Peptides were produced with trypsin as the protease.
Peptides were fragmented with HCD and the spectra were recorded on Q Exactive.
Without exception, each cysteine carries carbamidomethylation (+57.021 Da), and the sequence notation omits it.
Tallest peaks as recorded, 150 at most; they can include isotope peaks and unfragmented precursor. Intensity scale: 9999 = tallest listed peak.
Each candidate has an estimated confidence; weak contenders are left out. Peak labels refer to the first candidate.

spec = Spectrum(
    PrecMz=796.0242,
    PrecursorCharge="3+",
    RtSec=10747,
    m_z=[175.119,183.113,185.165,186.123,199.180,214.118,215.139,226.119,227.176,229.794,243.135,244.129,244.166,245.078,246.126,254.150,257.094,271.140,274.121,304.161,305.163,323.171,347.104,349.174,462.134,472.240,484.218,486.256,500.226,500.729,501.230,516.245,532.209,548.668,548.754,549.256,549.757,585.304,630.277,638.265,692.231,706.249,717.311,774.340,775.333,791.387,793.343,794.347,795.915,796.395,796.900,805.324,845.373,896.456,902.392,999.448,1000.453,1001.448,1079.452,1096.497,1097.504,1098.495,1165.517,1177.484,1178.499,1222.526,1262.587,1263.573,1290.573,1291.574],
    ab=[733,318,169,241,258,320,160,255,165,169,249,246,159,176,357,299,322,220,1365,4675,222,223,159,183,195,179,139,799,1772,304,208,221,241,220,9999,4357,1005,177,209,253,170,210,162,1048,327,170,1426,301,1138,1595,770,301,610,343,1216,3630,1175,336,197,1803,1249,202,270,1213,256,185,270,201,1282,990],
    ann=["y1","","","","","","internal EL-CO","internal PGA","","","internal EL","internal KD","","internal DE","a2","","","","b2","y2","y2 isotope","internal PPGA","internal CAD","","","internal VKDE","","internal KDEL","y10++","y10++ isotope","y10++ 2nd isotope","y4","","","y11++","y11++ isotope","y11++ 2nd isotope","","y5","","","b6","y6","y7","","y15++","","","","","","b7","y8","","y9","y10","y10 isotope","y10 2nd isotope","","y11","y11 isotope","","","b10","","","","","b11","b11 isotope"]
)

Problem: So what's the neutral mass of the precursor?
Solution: 2385.051 Da, obtained as 3 × (m/z − 1.00728).

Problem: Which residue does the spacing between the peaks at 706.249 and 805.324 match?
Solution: Here the gap is 99.075, a match for valine (V) with its residue mass of 99.068.

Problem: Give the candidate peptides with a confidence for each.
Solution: LCADDMVKDELPPGAGSNPDER, probability 99%

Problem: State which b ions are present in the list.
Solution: b2, b6, b7, b10 and b11.